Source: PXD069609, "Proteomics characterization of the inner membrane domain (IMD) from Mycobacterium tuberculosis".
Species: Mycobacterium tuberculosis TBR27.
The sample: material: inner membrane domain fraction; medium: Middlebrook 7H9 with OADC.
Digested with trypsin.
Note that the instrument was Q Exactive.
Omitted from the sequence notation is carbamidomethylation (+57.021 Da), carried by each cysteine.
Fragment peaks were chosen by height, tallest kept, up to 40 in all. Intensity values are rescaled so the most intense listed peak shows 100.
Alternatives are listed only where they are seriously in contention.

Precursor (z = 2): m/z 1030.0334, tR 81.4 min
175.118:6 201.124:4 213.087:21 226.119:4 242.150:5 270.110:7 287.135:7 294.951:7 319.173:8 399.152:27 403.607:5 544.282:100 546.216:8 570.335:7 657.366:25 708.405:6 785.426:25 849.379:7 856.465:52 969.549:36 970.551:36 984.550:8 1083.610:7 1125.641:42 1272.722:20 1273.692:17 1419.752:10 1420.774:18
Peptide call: AGLPDGEFFGVIAQLPGASGR
Estimated probability: 99%
Formula: C93H143N25O28 | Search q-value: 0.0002
Identified fragments: 175.12 is y1, 213.09 is internal PD, 226.12 is internal PGA, 242.15 is b3, 270.11 is internal PDG, 319.17 is y3, 399.15 is internal PDGE, 544.28 is y6, 546.22 is internal PDGEF, 657.37 is y7, 785.43 is y8, 856.47 is y9, 969.55 is y10, 970.55 is y10 isotope, 1125.64 is y12, 1272.72 is y13, 1419.75 is y14